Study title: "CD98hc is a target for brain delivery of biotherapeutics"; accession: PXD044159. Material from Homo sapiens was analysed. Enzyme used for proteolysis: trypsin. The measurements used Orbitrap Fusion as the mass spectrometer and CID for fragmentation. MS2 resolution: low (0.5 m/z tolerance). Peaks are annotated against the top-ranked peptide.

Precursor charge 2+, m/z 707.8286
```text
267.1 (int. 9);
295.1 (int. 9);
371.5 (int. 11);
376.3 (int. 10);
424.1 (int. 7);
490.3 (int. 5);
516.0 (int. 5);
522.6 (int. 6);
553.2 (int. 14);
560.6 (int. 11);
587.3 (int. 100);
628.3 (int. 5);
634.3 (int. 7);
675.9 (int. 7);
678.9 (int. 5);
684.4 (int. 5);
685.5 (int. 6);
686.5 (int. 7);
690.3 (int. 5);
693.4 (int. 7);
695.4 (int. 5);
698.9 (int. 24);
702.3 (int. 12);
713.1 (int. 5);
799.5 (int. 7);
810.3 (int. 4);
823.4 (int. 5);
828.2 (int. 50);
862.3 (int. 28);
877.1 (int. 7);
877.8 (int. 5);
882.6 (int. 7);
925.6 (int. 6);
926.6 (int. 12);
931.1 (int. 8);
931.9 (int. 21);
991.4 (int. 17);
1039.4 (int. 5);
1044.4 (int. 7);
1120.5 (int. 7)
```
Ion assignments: 376.3 = y1 +K[TMT6plex], 490.3 = y2 +N, 587.3 = y3 +P, 702.3 = y4 +D, 862.3 = y5 +C[Carbamidomethyl], 991.4 = y6 +E, 1120.5 = y7 +E, 560.6 = y7 2+, 634.3 = y8 2+ +F, 295.1 = b2 +FF, 424.1 = b3 +E, 553.2 = b4 +E, 713.1 = b5 +C[Carbamidomethyl], 828.2 = b6 +D, 1039.4 = b8 +PN, 684.4 = y4-H2O, 810.3 = b6-H2O, 267.1 = a2, 698.9 = parent-H2O 2+
Rank 1: FFEEC[Carbamidomethyl]DPNK[TMT6plex] 0.99
Mods: carbamidomethylation on C5 and a TMT 6/10/11-plex tag on K9
Chemical formula: C60[13C]4H92N13[15N]O20S
Calculated mass: 1413.6438 Da
Share of listed intensity explained: 68%
Backbone bonds with an ion: 8 of 8
Protein match: SPARC-like protein 1 (SPARCL1, Q14515)
Location: 630-638
Stretches of unproven order: none